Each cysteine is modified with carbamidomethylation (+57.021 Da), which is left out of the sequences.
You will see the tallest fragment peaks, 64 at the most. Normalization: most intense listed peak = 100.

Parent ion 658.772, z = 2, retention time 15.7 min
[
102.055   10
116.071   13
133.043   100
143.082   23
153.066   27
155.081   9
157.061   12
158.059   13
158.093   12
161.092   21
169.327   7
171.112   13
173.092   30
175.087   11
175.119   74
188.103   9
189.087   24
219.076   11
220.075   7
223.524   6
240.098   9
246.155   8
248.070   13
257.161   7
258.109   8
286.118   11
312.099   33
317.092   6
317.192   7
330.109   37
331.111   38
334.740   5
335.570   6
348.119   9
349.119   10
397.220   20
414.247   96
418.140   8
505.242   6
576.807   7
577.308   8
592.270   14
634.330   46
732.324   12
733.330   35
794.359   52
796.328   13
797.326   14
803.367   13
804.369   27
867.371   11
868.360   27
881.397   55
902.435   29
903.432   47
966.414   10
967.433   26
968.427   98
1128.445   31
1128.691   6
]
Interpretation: STCSSCGYPAAR
ID confidence: very high
Lower-ranked matches: none
Modifications: only the fixed ones
Formula: C51H81N17O20S2
Order not fixed by the main ion series: S1-T2
Matched peaks: 133.043 immonium C(cam), 143.082 AA internal, 158.093 y1-NH3, 161.092 a2, 175.119 y1, 189.087 b2, 220.075 CS-CO internal, 246.155 y2, 248.070 CS internal, 317.192 y3, 331.111 b3-H2O, 349.119 b3, 397.220 y4-NH3, 414.247 y4, 418.140 b4-H2O, 577.308 y5, 634.330 y6, 794.359 y7, 881.397 y8, 968.427 y9, 1128.445 y10

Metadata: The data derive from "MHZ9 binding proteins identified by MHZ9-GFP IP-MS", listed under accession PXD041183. Organism: Oryza sativa. Conditions of this sample: material: etiolated seedlings; treatment: ethylene; dose: 10 μL/L; time: 8 h ethylene, 2-day-old seedlings; extract: GFP-Trap immunoprecipitation. The digest was prepared with trypsin. Which instrument? Q Exactive.